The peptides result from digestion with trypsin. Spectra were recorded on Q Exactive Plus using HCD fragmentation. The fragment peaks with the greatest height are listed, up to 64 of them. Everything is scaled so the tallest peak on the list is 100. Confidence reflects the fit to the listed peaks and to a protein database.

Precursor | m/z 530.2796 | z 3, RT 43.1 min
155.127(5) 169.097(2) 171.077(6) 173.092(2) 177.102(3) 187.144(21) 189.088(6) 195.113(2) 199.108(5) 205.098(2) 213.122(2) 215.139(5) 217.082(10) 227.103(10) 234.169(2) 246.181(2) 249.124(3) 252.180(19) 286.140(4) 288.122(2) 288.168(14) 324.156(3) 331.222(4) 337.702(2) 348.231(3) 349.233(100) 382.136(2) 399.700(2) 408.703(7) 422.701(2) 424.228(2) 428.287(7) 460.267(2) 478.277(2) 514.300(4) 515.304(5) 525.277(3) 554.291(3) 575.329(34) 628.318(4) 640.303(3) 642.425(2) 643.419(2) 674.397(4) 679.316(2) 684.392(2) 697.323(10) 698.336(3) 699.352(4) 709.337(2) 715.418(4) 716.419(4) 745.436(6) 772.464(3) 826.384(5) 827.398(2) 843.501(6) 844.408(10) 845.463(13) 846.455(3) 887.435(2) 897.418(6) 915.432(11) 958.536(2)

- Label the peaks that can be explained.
  349.233 is y(3); 575.329 is y(5); 252.180 is y(2); 288.168 is y(5)++; 915.432 is b(9); 227.103 is int(PE); 217.082 is b(2); 697.323 is b(7); 897.418 is b(9)-H2O; 745.436 is y(7); 189.088 is a(2); 155.127 is y(1); 826.384 is b(8)-H2O; 199.108 is int(PE-CO); 674.397 is y(6); 331.222 is y(3)-H2O; 640.303 is b(6); 324.156 is int(PEP); 525.277 is b(5); 177.102 is b(3)++; 460.267 is y(4)-H2O; 478.277 is y(4); 234.169 is y(2)-H2O; 887.435 is a(9); 679.316 is b(7)-H2O; 424.228 is int(DK(+8)TA); 173.092 is int(TA); 709.337 is b(14)-NH3++; 337.702 is y(6)++; 195.113 is int(PP); 205.098 is int(GF); 422.701 is b(8)++

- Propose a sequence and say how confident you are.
  TDK(+8)TADGFAVPEPPK(+8)
Probability: 0.99
Not ruled out: nothing close

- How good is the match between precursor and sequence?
  The m/z calculates to 530.2778, so the error is +3.4 ppm.

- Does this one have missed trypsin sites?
  Missed sites: 0.

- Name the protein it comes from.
  ATP-dependent RNA helicase DDX42 (DDX42, Q86XP3), residues 916 to 930.

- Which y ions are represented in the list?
  y1, y2, y3, y4, y5, y6 and y7.